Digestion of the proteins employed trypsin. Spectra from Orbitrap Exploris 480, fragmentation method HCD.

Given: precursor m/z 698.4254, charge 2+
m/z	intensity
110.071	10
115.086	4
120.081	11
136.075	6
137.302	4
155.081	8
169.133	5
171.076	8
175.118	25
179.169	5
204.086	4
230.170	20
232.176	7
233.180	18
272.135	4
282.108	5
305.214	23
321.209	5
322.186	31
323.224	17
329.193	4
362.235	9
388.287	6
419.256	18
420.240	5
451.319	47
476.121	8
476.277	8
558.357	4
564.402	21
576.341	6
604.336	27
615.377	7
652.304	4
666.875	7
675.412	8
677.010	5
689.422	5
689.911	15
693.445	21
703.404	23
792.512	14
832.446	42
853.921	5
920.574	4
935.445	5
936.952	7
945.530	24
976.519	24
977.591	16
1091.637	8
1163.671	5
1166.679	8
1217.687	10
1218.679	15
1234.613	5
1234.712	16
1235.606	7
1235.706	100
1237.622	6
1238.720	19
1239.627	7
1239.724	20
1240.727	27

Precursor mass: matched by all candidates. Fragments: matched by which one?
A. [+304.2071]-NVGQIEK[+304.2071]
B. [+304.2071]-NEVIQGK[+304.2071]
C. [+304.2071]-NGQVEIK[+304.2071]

Pick C, [+304.2071]-NGQVEIK[+304.2071]. The counts of b and y ions that match are 6 for A, 4 for B and 12 for C.

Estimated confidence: secure, 99%
Assigned peaks: 305.21: cleaved tag, 419.26: b1, 451.32: y1, 476.28: b2, 564.40: y2, 576.34: a3, 604.34: b3, 675.41: a4, 689.42: precursor-H2O++, 689.91: precursor-NH3++, 693.45: y3, 703.40: b4, 792.51: y4, 832.45: b5, 920.57: y5, 945.53: b6, 977.59: y6